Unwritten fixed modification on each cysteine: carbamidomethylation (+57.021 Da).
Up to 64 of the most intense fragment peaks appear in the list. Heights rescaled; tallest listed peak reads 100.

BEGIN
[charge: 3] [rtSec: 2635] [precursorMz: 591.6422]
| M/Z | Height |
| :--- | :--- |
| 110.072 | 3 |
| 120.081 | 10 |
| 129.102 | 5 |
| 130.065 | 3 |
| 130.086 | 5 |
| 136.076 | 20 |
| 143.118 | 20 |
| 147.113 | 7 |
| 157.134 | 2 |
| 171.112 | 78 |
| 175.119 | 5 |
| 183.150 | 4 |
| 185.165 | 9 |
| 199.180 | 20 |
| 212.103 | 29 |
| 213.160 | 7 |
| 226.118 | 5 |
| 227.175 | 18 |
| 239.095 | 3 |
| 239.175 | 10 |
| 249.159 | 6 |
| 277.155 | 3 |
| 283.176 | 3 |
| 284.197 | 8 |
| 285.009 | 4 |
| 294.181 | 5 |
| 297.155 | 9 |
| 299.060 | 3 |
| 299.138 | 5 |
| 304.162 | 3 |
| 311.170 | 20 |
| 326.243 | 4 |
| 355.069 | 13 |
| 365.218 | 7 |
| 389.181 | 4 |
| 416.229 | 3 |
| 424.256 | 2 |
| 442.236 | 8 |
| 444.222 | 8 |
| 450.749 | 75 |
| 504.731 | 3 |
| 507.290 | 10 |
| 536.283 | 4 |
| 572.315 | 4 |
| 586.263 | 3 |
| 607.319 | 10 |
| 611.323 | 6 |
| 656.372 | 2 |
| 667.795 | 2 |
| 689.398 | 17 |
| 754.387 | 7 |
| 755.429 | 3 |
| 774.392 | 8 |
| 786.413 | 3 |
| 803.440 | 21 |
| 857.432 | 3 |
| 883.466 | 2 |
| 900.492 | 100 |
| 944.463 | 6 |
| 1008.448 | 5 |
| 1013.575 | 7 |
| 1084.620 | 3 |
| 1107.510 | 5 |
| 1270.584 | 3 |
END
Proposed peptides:
1. LLVLYYSM(+15.99)YGHIER (confidence 90%)
Mods: oxidation on M8 | Elemental formula: C83H125N19O22S | Calculated monoisotopic mass: 1771.8967 Da | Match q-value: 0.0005 | Residues whose order the peaks leave open: S7-M8, G10-I12
Assignments: [(175.119, "y1"), (304.162, "y2"), (611.323, "y5"), (774.392, "y6"), (1008.448, "y8"), (504.731, "y8^2"), (586.263, "y9^2"), (667.795, "y10^2"), (227.175, "b2"), (326.243, "b3"), (857.432, "y7-CH4SO"), (944.463, "y8-CH4SO"), (1270.584, "y10-CH4SO"), (199.180, "a2"), (110.072, "imm. H"), (136.076, "imm. Y")]

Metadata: For digestion, trypsin was used. Note that the data were acquired on Q Exactive with HCD fragmentation.